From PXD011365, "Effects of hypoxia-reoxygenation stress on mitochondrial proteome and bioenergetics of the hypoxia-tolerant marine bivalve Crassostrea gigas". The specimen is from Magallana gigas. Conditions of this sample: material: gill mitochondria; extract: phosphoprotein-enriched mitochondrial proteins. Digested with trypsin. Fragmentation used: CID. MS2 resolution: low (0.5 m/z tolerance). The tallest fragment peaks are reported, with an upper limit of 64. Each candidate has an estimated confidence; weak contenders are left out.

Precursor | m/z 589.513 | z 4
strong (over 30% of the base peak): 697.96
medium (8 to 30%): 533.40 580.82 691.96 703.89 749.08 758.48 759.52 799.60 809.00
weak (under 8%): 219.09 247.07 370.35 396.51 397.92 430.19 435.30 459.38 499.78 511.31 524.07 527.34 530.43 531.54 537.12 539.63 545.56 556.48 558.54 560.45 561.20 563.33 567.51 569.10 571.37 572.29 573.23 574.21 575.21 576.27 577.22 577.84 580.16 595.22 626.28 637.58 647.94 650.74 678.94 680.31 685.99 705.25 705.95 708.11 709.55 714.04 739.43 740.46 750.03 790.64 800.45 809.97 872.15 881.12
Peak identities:
| m/z | ion |
|---|---|
| 626.28 | y5 |
| 739.43 | y6 |
| 647.94 | y11^2 |
| 749.08 | y13^2 |
| 799.60 | y14^2 |
| 533.40 | y14^3 |
| 881.12 | y15^2 |
| 703.89 | y19^3 |
| 247.07 | b2 |
| 595.22 | b6 |
| 758.48 | b7 |
| 759.52 | b14^2 |
| 809.00 | b15^2 |
| 697.96 | y19-H2O^3 |
| 219.09 | a2 |
Putative peptide: DMGGYAYTSDFTHAVIDNLQH
Confidence: confident, 99%
Modified residues: none
Matched intensity: 54%
Cleavages seen: 8 of 20
Observed mass: 2354.023 Da